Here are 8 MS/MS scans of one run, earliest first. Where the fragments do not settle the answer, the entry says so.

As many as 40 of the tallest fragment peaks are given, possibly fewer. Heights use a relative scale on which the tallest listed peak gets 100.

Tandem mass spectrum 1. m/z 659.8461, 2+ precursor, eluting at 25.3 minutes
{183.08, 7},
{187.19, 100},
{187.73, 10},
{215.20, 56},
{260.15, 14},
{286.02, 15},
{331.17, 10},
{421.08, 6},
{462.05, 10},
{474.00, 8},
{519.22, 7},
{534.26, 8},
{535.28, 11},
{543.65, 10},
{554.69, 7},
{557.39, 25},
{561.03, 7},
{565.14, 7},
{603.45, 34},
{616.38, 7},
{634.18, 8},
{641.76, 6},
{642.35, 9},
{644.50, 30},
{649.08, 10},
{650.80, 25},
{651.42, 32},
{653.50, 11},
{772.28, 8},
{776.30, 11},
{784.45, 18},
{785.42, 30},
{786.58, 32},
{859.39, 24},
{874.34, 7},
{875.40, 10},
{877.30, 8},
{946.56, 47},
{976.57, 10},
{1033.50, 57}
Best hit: TLASSSQSPEAIK
Estimated confidence: confident, 99%
Mods: none; Bond coverage: 8 of 12
Identified fragments: 187.19 -> a2+; 215.20 -> b2+; 260.15 -> y2+; 286.02 -> b3+; 331.17 -> y3+; 474.00 -> y9++; 519.22 -> a6+; 557.39 -> y5+; 644.50 -> y6+; 650.80 -> precursor-H2O++; 772.28 -> y7+; 859.39 -> y8+ or b9+; 946.56 -> y9+; 1033.50 -> y10+

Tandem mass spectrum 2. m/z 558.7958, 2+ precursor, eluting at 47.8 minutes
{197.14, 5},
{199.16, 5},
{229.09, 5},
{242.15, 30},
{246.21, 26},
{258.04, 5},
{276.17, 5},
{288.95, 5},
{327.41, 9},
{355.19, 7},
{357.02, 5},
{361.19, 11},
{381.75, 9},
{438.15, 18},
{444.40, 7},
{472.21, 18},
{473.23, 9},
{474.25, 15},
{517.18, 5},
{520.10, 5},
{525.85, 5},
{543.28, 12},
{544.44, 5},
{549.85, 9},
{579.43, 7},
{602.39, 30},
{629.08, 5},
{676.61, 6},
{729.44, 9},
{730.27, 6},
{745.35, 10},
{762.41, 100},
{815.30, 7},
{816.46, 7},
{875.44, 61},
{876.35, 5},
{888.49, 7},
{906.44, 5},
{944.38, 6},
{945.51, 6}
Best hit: AGIIC(+57.02)QLN(+0.98)AR
Estimated confidence: confident, 98%
Mods: carbamidomethylation on C5 and deamidation on N8; Bond coverage: 6 of 9
Identified fragments: 229.09 -> y2-NH3+; 242.15 -> b3+; 246.21 -> y2+; 355.19 -> b4+; 361.19 -> y3+; 381.75 -> y6++; 438.15 -> y7++; 474.25 -> y4+; 549.85 -> precursor-H2O++; 602.39 -> y5+; 745.35 -> y6-NH3+; 762.41 -> y6+; 875.44 -> y7+; 876.35 -> y7+ isotope

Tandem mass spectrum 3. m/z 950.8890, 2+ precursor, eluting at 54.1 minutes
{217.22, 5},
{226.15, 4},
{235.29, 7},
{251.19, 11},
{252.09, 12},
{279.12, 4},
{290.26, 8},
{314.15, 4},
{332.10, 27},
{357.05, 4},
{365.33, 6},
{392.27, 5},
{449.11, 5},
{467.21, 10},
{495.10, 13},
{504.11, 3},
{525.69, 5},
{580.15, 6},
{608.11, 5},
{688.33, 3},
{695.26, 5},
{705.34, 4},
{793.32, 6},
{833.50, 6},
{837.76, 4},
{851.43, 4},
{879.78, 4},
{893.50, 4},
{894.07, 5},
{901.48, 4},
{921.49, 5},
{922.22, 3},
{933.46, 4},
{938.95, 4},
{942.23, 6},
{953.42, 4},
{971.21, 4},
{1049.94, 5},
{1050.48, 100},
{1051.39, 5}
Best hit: TDDYLDQPC(+57.02)C(+57.02)ETIN(+0.98)R
Estimated confidence: confident, 98%
Mods: carbamidomethylation on C9, carbamidomethylation on C10 and deamidation on N14; Bond coverage: 9 of 14
Identified fragments: 217.22 -> b2+; 290.26 -> y2+; 314.15 -> b3-H2O+; 332.10 -> b3+; 467.21 -> a4+; 495.10 -> b4+; 504.11 -> y4+; 525.69 -> y8++; 580.15 -> a5+; 608.11 -> b5+; 695.26 -> a6+; 705.34 -> b6-H2O+; 793.32 -> y6+; 851.43 -> b7+; 953.42 -> y7+; 1050.48 -> y8+; 1051.39 -> y8+ isotope

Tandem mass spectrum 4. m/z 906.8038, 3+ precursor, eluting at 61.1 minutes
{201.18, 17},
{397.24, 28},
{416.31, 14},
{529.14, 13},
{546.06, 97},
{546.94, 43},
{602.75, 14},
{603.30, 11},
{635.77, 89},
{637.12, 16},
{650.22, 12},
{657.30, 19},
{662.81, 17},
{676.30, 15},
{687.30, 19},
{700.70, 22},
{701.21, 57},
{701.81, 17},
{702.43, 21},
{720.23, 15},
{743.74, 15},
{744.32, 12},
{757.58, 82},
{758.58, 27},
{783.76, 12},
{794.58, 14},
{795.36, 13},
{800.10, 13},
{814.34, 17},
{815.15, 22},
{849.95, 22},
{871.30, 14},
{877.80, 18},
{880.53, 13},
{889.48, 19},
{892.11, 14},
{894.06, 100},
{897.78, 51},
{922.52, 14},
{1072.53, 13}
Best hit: KIEAAHC(+57.02)LAC(+57.02)DMLIPAQHQLLQR selected as M+2
Estimated confidence: probable, 90%
Mods: carbamidomethylation on C7 and carbamidomethylation on C10; Bond coverage: 10 of 22
Identified fragments: 416.31 -> y3+; 529.14 -> y4+; 546.06 -> y9++; 635.77 -> b11++; 650.22 -> b6+; 657.30 -> y5+; 701.21 -> b12++; 757.58 -> b13++; 794.58 -> y6+; 814.34 -> b14++; 897.78 -> y15++ or b16++; 922.52 -> y7+; 1072.53 -> y9-H2O+

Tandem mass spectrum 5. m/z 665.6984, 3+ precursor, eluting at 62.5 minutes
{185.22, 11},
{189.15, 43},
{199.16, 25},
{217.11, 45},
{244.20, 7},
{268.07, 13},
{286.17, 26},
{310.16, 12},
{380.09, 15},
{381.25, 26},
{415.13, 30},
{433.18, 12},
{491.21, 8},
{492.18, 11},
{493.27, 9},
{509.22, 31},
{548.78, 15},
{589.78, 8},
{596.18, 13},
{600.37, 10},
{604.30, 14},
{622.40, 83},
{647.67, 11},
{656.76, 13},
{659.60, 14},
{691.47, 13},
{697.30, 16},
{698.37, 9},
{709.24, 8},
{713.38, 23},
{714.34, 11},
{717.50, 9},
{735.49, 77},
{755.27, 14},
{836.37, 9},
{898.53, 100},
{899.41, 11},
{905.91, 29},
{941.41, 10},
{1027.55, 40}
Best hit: RGSADIIPLTATTPPC(+57.02)VPK selected as M+1
Estimated confidence: possible, 45%
Identified fragments: 244.20 -> y2+; 548.78 -> b11++; 589.78 -> b12-H2O++; 600.37 -> y5+ or b6+; 659.60 -> precursor-H2O+++; 697.30 -> y6+; 698.37 -> y6+ isotope; 713.38 -> b7+; 714.34 -> b7+ isotope

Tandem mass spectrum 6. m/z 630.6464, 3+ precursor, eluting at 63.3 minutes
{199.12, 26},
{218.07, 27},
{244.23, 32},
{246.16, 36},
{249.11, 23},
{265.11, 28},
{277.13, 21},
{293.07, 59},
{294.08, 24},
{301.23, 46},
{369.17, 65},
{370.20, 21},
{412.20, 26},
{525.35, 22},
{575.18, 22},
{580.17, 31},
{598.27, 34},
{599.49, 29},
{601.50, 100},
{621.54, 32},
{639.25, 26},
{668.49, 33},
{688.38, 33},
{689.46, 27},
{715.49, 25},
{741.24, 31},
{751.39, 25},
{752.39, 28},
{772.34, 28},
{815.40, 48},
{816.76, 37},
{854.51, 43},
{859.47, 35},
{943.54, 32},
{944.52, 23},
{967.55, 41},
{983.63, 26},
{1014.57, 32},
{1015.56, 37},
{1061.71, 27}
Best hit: PSNILYVDESGNPESIR
Estimated confidence: probable, 90%
Mods: none; Bond coverage: 7 of 16
Identified fragments: 301.23 -> y5++; 412.20 -> b4+; 525.35 -> b5+; 601.50 -> y5+; 688.38 -> b6+; 715.49 -> y6+; 772.34 -> y7+; 859.47 -> y8+

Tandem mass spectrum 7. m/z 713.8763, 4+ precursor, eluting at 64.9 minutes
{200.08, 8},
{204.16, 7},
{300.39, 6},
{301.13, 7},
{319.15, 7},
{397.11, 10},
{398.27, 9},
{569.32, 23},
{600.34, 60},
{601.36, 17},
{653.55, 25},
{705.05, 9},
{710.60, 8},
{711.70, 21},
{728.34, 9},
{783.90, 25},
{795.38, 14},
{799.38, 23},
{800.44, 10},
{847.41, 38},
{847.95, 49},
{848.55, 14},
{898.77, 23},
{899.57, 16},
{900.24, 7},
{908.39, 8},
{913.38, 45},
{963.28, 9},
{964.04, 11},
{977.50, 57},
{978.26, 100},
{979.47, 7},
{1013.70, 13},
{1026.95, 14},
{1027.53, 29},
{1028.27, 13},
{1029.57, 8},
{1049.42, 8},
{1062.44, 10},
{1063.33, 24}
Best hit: RVSPEPELQLRPYQMEVAQPALDGK selected as M+1
Estimated confidence: confident, 99%
Mods: none; Bond coverage: 11 of 24
Identified fragments: 204.16 -> y2+; 301.13 -> y3-H2O+; 319.15 -> y3+; 569.32 -> b5+; 600.34 -> y6+; 601.36 -> y6+ isotope; 653.55 -> b11++; 728.34 -> y7+; 783.90 -> b13++ or b20+++; 795.38 -> b7+; 799.38 -> y8+; 800.44 -> y8+ isotope; 847.95 -> b14++; 900.24 -> y16-NH3++; 908.39 -> b8+ or y16++; 913.38 -> b15++; 977.50 -> b16++; 1026.95 -> b17++; 1027.53 -> y10+; 1062.44 -> b18++

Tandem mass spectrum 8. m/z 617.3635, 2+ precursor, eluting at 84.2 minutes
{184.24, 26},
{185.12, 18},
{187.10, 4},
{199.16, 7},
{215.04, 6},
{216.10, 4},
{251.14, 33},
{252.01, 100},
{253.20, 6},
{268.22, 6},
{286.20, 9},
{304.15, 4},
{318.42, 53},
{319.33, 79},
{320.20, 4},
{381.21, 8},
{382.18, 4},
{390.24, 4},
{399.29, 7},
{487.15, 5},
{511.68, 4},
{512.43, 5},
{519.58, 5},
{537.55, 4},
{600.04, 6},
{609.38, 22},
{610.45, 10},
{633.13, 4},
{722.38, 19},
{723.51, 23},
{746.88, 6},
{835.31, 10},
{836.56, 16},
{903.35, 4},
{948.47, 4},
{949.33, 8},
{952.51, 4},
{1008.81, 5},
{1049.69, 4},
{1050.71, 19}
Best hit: AITLIIGTFER
Estimated confidence: confident, 99%
Mods: none; Bond coverage: 6 of 10
Identified fragments: 185.12 -> b2+; 268.22 -> b3-H2O+; 286.20 -> b3+; 304.15 -> y2+; 381.21 -> b4-H2O+; 399.29 -> b4+; 512.43 -> b5+; 609.38 -> y5+; 610.45 -> y5+ isotope; 722.38 -> y6+; 835.31 -> y7+; 948.47 -> y8+; 1049.69 -> y9+

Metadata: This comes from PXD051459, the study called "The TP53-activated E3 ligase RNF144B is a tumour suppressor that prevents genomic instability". Sample origin: Mus musculus. The study asks which proteins the TP53 target E3 ubiquitin ligase RNF144B controls during suppression of transformation. Oncogene-expressing (E1A and HRas G12V) mouse embryonic fibroblasts carrying a control shRNA against Renilla luciferase or an shRNA against Rnf144b were compared by label-free steady-state proteomics in three biological replicates each. Sample conditions: material: oncogene-expressing (E1A, HRas G12V) mouse embryonic fibroblasts; genotype: control shRNA (Renilla); medium: DMEM with 10% FBS. Protease: trypsin. Spectra were recorded on Orbitrap Eclipse using HCD fragmentation. Fragment tolerance: 0.5 m/z.